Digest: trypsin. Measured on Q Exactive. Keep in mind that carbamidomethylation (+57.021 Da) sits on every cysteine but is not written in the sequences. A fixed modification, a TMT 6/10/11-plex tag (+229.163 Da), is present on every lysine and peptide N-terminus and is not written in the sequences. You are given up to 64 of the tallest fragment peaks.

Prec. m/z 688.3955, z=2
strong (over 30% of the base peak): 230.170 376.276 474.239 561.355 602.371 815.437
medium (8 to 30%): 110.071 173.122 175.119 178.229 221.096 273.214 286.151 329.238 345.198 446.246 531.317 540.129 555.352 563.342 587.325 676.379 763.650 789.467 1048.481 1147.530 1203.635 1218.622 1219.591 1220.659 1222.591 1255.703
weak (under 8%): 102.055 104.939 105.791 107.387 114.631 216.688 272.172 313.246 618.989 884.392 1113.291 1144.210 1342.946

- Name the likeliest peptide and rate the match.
  1. DEILDGQK (prob. 0.99)

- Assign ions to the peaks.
  102.06: imm E
230.17: cleaved tag
345.20: b1
376.28: y1
446.25: a2
474.24: b2
561.36: y3
587.33: b3
676.38: y4
789.47: y5
815.44: b5

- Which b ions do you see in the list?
  b1, b2, b3 and b5.

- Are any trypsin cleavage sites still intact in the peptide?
  There are none.

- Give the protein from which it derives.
  Activating signal cointegrator 1 (TRIP4, Q15650), residues 90 to 97.